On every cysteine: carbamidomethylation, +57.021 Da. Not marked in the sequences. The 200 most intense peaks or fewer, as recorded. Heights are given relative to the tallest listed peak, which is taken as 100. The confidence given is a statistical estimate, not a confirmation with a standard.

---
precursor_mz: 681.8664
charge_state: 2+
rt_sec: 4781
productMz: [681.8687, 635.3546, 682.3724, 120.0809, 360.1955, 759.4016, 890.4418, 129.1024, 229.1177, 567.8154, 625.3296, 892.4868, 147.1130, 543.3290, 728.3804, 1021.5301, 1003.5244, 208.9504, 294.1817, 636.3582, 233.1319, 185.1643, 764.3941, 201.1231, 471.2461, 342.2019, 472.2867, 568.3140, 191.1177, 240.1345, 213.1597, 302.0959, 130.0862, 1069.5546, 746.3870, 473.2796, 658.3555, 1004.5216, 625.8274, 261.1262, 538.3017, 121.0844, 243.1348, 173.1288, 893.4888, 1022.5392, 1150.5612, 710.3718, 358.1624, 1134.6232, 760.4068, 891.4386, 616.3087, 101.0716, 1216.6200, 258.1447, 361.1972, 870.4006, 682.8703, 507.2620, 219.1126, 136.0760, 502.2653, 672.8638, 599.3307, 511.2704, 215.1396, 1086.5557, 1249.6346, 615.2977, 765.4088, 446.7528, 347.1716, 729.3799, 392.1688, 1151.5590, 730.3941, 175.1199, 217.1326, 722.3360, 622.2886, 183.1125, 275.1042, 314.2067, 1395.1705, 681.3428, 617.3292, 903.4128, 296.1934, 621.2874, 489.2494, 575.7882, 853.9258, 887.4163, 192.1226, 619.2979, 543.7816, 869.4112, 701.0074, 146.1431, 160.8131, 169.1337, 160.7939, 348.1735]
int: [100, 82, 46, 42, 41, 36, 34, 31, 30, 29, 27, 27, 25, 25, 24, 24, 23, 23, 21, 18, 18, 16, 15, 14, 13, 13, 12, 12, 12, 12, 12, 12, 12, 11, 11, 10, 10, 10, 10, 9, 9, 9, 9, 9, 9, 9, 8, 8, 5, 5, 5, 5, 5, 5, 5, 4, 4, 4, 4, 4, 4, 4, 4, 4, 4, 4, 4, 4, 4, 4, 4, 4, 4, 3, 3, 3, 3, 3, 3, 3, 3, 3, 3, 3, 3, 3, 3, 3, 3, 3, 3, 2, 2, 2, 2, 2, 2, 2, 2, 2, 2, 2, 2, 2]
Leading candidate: IDIEKEPPFFK, 99%
Calculated mass: 1361.7231 Da; Matched intensity: 66%; Taxon: Liquorilactobacillus hordei
Labelled peaks: 147.1130: y1; 294.1817: y2; 538.3017: y4; 635.3546: y5; 764.3941: y6; 892.4868: y7; 446.7528: y7++; 1021.5301: y8; 511.2704: y8++; 1134.6232: y9; 567.8154: y9++; 1249.6346: y10; 625.3296: y10++; 229.1177: b2; 342.2019: b3; 471.2461: b4; 599.3307: b5; 728.3804: b6; 1069.5546: b9; 1216.6200: b10; 129.1024: y1-H2O; 130.0862: y1-NH3; 746.3870: y6-H2O; 1003.5244: y8-H2O; 502.2653: y8-H2O++; 616.3087: y10-H2O++; 710.3718: b6-H2O; 201.1231: a2; 314.2067: a3; 672.8638: precursor-H2O++; 681.8687: precursor++; 215.1396: int IE-CO; 240.1345: int EK-H2O; 243.1348: int IE; 258.1447: int EK; 358.1624: int DIE; 489.2494: int PPFF; 120.0809: imm. F; 121.0844: imm. F 13C; 568.3140: y9++ 13C; 625.8274: y10++ 13C; 636.3582: y5 13C; 682.3724: precursor++ 13C; 682.8703: precursor++ 13C2; 729.3799: b6 13C; 893.4888: y7 13C; 1004.5216: y8-H2O 13C; 1022.5392: y8 13C

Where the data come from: The proteins had been digested by trypsin. How were the spectra acquired? On Q Exactive HF, using HCD.